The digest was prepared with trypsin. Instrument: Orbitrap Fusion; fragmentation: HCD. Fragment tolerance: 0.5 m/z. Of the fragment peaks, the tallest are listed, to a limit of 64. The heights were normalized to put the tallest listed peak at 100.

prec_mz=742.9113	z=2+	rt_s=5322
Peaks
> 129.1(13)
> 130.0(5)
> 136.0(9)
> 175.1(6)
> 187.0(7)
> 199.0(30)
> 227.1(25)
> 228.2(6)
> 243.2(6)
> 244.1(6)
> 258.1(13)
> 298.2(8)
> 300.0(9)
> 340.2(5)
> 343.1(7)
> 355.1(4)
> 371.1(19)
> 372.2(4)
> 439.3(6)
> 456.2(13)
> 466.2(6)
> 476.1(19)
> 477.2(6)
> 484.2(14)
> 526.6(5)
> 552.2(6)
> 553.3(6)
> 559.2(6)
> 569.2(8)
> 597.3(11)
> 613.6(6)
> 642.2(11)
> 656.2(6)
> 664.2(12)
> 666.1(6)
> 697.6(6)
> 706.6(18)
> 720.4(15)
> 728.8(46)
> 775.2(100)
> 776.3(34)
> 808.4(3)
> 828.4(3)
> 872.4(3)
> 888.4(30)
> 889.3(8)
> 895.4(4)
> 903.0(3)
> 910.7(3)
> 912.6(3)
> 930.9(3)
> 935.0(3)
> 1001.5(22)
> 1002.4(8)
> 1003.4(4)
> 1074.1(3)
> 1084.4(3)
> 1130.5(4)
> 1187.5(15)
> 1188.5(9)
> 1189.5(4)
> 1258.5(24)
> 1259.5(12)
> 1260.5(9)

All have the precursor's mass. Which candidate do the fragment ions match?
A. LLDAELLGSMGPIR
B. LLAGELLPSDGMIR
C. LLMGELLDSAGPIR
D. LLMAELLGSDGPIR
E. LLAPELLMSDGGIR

(B)
Matched ions (b and y): 4 for A, 13 for B, 4 for C, 3 for D and 5 for E.

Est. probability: 99%
Marked peaks: y1 = 175.1; a2 = 199.0; b2 = 227.1; b3 = 298.2; b4 = 355.1; a5 = 456.2; b5-H2O = 466.2; y4 = 476.1; y4 isotope = 477.2; b5 = 484.2; a6 = 569.2; b6 = 597.3; y7 = 775.2; y7 isotope = 776.3; y8 = 888.4; y8 isotope = 889.3; y9 = 1001.5; y9 isotope = 1002.4; y10 = 1130.5; y11 = 1187.5; y11 isotope = 1188.5; y12 = 1258.5; y12 isotope = 1259.5